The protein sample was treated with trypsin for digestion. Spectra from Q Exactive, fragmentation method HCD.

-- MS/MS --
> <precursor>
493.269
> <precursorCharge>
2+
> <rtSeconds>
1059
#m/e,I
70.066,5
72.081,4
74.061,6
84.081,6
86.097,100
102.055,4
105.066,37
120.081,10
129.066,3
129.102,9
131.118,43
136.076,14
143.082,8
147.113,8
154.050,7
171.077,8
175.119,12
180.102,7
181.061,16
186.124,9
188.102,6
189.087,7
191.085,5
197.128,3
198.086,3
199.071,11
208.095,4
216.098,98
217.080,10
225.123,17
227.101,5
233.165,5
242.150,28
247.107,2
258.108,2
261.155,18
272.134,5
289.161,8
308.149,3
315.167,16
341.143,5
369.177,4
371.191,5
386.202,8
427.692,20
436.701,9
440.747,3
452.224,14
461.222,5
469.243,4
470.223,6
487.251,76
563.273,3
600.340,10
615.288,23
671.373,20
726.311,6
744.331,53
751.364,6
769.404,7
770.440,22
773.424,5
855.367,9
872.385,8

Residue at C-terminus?
K = lysine.

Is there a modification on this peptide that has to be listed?
No, none.

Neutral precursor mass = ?
984.523 Da, i.e. (m/z − 1.00728) × 2.

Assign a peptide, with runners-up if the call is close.
SQVAIPENK
Estimated confidence: near certain

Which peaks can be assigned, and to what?
147.113 is y1+ +K, 261.155 is y2+ +N, 487.251 is y4+ +PE, 600.340 is y5+ +I, 671.373 is y6+ +A, 770.440 is y7+ +V, 216.098 is b2+ +SQ, 315.167 is b3+ +V, 386.202 is b4+ +A, 129.102 is y1-H2O+, 469.243 is y4-H2O+, 470.223 is y4-NH3+, 440.747 is y8-H2O++, 198.086 is b2-H2O+, 199.071 is b2-NH3+, 369.177 is b4-NH3+, 188.102 is a2+, 227.101 is PE internal, 341.143 is PEN internal, 70.066 is Imm-P, 72.081 is Imm-V, 84.081 is Imm-K-NH3, 86.097 is Imm-L/I, 102.055 is Imm-E
Likely also present: LQEYYNR/2 at m/z 493.24, with 175.119 is y1+, 242.150 is b2+, 289.161 is y2+, 371.191 is b3+, 452.224 is y3+, 615.288 is y4+, 744.331 is y5+, 872.385 is y6+